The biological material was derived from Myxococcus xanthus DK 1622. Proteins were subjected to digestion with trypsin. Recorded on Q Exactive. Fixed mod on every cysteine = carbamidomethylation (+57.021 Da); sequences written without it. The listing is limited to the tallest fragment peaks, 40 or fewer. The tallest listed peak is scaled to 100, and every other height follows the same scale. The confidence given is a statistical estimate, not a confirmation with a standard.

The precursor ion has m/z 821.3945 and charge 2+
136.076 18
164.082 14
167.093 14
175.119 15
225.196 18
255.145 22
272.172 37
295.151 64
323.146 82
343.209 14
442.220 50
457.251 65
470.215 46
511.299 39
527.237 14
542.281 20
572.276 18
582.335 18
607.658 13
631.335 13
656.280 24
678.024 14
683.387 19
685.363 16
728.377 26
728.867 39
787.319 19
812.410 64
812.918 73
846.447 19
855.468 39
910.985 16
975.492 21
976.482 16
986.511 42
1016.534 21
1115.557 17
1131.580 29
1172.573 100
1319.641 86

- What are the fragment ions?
  y1 +R (175.119) | y2 +P (272.172) | y3 +A (343.209) | y4 +N (457.251) | y5 +D (572.276) | y6 +I (685.363) | y8 +GL (855.468) | y9 +M (986.511) | y10 +E (1115.557) | y11 +G (1172.573) | y12 +F (1319.641) | b4 (323.146) | b5 +F (470.215) | b6 +G (527.237) | b7 +E (656.280) | b8 +M (787.319) | y2-NH3 (255.145) | a4 (295.151) | a5 (442.220)

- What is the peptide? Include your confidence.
  AGGHFGEMGLIDNAPR
How sure: 99%
Probable second peptide in the scan: RGQGPETTIVHHAAPAPVAASVGVEYTAPAAPR/4 at m/z 820.43, with y5 (511.299) | y6 (582.335) | y7 (683.387) | y8 (846.447) | y9 (975.492) | y11 (1131.580)